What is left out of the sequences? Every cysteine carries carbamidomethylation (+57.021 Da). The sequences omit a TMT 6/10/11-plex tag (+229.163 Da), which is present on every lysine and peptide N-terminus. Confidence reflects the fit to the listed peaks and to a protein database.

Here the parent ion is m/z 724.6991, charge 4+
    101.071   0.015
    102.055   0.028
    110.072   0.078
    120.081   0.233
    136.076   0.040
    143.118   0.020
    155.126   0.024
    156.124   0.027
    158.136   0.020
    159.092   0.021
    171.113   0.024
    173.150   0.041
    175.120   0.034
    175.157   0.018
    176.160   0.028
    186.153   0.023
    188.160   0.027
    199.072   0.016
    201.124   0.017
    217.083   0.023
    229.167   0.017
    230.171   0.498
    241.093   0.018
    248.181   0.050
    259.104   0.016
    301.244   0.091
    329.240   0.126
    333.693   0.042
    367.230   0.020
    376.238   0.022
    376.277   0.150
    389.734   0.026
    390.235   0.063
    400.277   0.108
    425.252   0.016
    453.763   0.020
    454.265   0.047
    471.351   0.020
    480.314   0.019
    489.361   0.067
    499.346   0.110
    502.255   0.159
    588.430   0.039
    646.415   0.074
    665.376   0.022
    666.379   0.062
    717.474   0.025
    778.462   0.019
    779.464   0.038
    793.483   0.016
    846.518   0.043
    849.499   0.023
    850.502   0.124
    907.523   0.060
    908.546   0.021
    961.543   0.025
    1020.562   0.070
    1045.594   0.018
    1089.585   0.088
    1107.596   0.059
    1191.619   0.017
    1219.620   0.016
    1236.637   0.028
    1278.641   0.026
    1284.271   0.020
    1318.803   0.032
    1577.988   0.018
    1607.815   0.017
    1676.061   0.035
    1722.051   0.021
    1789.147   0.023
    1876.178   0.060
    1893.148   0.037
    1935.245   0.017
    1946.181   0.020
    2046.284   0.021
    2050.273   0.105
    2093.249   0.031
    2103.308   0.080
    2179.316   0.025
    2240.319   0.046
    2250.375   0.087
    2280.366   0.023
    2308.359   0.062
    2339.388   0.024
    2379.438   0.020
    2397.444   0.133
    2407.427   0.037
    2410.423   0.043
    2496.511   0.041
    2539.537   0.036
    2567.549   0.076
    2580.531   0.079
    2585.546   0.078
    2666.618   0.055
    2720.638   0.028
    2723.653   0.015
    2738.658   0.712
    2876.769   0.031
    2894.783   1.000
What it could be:
1. VAVFFGGLSIKKDEEVLK, probability 0.99
Modified residues: only the fixed ones
Molecular formula: C125[13C]16H231N25[15N]4O34
Mass error: +0.6 ppm
Bond coverage: 17 of 17
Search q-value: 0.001
From protein: Spliceosome RNA helicase DDX39B (DDX39B, Q13838)
Position in protein: 145-162
Protein's organism: Homo sapiens
Stretches of unproven order: none
Fragment annotation: {"102.055": "E immonium", "120.081": "F immonium", "230.171": "intact tag", "301.244": "a1", "329.240": "b1", "376.277": "y1", "400.277": "b2", "471.351": "a3", "489.361": "y2", "499.346": "b3", "588.430": "y3", "646.415": "b4", "717.474": "y4", "793.483": "b5", "846.518": "y5", "850.502": "b6", "907.523": "b7", "961.543": "y6", "1284.271": "y17++", "1318.803": "y7", "1577.988": "b11", "1676.061": "y8", "1789.147": "y9", "1876.178": "y10", "1935.245": "b12", "2046.284": "y12", "2050.273": "b13", "2103.308": "y13", "2179.316": "b14", "2250.375": "y14", "2280.366": "a15", "2308.359": "b15", "2379.438": "y15-H2O", "2397.444": "y15", "2407.427": "b16", "2496.511": "y16", "2567.549": "y17"}

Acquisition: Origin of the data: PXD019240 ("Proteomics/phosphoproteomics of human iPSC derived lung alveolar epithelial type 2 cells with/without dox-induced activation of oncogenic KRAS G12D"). Sample source (organism): Homo sapiens. Sample conditions: strain: iPSC line with NKX2-1 GFP and SFTPC tdTomato reporters; material: iPSC-derived alveolar epithelial type 2 cells; genotype: doxycycline-inducible KRAS G12D in AAVS1; extract: whole proteome; tmt mix: doxycycline vs vehicle. Digested with trypsin. Spectra from Q Exactive HF-X. The software merged each recognised isotope cluster into one peak at charge 1.